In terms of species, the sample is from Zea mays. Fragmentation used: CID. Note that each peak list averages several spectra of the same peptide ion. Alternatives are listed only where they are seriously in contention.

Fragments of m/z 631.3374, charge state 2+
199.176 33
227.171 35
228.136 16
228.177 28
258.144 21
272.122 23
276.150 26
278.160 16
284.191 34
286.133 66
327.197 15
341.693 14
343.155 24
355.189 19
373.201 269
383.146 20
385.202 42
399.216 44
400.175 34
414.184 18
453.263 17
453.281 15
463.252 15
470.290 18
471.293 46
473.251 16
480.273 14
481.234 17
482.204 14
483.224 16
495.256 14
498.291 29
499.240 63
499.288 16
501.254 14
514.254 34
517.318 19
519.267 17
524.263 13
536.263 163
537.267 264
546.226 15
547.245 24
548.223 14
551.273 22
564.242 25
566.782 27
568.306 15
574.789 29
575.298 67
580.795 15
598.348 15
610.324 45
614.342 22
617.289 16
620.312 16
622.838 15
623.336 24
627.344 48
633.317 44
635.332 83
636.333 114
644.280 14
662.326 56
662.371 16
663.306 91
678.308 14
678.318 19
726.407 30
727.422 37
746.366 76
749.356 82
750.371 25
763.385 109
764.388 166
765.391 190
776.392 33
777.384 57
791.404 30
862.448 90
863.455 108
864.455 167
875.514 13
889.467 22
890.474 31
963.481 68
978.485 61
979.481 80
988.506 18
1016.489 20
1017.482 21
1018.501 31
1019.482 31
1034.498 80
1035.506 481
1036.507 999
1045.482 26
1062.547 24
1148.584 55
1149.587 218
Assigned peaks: 276.150 [y2 +EK]; 373.201 [y3 +P]; 536.263 [y4 +Y]; 635.332 [y5 +V]; 764.388 [y6 +Q[+0.9840]]; 863.455 [y7 +V]; 978.485 [y8 +D]; 1035.506 [y9 +G]; 1148.584 [y10 +L]; 574.789 [y10^2+]; 227.171 [b2 +LL]; 284.191 [b3 +G]; 399.216 [b4 +D]; 498.291 [b5 +V]; 627.344 [b6 +Q[+0.9840]]; 726.407 [b7 +V]; 889.467 [b8 +Y]; 258.144 [y2-H2O]; 355.189 [y3-H2O]; 746.366 [y6-H2O]; 481.234 [y8-NH3^2+]; 1017.482 [y9-H2O]; 1018.501 [y9-NH3]; 480.273 [b5-H2O]; 610.324 [b6-NH3]; 199.176 [a2]; 470.290 [a5]; 622.838 [prec-NH3^2+]; 272.122 [GDV internal]; 385.202 [LGDV internal]; 499.288 [b5 isotope]
Rank 1: LLGDVQ[+0.9840]VYPEK 99%
Mods: deamidation on Q6
Intensity explained: 34%
Bonds covered: 9 of 10
Residues whose order the peaks leave open: E10-K11